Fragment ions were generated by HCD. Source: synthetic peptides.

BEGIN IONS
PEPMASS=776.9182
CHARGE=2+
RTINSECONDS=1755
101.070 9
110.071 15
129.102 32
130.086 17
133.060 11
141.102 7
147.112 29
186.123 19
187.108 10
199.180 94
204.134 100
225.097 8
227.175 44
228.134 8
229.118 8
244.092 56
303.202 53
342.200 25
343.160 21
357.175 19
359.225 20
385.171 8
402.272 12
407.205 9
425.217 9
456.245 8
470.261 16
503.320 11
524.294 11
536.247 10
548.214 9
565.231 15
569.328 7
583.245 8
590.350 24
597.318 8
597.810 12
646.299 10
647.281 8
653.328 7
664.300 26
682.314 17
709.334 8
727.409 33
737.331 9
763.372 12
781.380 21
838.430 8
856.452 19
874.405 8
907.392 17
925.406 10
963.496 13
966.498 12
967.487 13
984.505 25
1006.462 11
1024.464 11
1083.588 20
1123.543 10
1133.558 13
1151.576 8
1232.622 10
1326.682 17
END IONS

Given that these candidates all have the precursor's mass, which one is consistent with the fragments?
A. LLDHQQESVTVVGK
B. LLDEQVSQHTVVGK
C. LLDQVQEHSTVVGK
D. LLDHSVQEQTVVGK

Answer: C, LLDQVQEHSTVVGK.

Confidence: firm
Fragment ions: [(147.112, "y(1)"), (204.134, "y(2)"), (303.202, "y(3)"), (402.272, "y(4)"), (503.320, "y(5)"), (590.350, "y(6)"), (727.409, "y(7)"), (856.452, "y(8)"), (984.505, "y(9)"), (1083.588, "y(10)"), (1326.682, "y(12)"), (227.175, "b(2)"), (342.200, "b(3)"), (470.261, "b(4)"), (569.328, "b(5)"), (963.496, "b(8)"), (1151.576, "b(10)"), (129.102, "y(1)-H2O"), (130.086, "y(1)-NH3"), (186.123, "y(2)-H2O"), (187.108, "y(2)-NH3"), (838.430, "y(8)-H2O"), (966.498, "y(9)-H2O"), (967.487, "y(9)-NH3"), (597.318, "y(11)-H2O^2"), (597.810, "y(11)-NH3^2"), (1133.558, "b(10)-H2O"), (1232.622, "b(11)-H2O"), (199.180, "a(2)"), (225.097, "internal-HS"), (228.134, "internal-QV"), (229.118, "internal-LD"), (244.092, "internal-DQ"), (343.160, "internal-DQV"), (357.175, "internal-LDQ"), (425.217, "internal-HSTV"), (456.245, "internal-LDQV"), (101.070, "Q immonium"), (110.071, "H immonium")]